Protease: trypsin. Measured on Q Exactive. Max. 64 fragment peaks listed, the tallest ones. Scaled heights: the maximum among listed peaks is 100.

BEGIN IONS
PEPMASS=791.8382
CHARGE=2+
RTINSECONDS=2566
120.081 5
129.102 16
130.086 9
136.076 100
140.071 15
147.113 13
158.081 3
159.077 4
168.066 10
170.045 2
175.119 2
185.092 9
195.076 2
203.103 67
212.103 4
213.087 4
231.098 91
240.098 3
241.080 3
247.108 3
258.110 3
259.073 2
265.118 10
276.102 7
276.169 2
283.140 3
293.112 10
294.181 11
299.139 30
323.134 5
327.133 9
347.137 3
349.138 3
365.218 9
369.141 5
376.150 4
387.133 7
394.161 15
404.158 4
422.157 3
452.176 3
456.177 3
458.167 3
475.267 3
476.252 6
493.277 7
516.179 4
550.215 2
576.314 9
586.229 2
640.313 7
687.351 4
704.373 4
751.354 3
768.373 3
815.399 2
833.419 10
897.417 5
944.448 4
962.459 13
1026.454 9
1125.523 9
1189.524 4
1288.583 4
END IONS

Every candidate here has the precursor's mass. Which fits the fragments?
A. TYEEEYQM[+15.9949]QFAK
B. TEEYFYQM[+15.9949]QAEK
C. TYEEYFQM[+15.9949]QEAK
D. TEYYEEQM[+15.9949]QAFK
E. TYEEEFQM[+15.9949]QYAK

Option D: TEYYEEQM[+15.9949]QAFK.

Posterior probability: 0.99
Interpreted peaks:
m/z 120.081: imm. F
m/z 129.102: y1-H2O
m/z 130.086: y1-NH3
m/z 136.076: imm. Y
m/z 147.113: y1
m/z 203.103: a2
m/z 213.087: b2-H2O
m/z 231.098: b2
m/z 240.098: EQ-H2O internal
m/z 258.110: EQ internal
m/z 265.118: EY-CO internal
m/z 276.102: QM[+15.9949] internal
m/z 276.169: y2-H2O
m/z 293.112: EY internal
m/z 294.181: y2
m/z 299.139: YY-CO internal
m/z 327.133: YY internal
m/z 347.137: M[+15.9949]QA internal
m/z 365.218: y3
m/z 376.150: b3-H2O
m/z 394.161: b3
m/z 404.158: QM[+15.9949]Q internal
m/z 422.157: YEE internal
m/z 456.177: EYY internal
m/z 475.267: y4-H2O
m/z 476.252: y4-NH3
m/z 493.277: y4
m/z 550.215: YEEQ internal
m/z 576.314: y5-CH4SO
m/z 640.313: y5
m/z 704.373: y6-CH4SO
m/z 768.373: y6
m/z 833.419: y7-CH4SO
m/z 897.417: y7
m/z 962.459: y8-CH4SO
m/z 1026.454: y8
m/z 1125.523: y9-CH4SO
m/z 1189.524: y9
m/z 1288.583: y10-CH4SO